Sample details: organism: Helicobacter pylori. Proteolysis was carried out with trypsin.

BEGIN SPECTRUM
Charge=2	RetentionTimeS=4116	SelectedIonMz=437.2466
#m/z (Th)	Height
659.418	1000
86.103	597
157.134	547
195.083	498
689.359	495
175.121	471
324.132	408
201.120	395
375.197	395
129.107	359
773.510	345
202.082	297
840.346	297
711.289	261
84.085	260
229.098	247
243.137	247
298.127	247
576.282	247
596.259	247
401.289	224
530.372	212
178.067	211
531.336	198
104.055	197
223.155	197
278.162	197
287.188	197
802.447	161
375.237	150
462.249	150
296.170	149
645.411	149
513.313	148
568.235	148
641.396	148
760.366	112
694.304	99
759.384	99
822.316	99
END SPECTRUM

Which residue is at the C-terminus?
It is lysine (K).

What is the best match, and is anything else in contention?
* ALLNSPMK	0.99

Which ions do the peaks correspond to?
104.055  immonium M
157.134  a2
278.162  y2
375.197  y3
462.249  y4
576.282  y5
689.359  y6
802.447  y7

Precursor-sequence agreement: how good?
By calculation the m/z is 437.2468, which means an error of -0.4 ppm.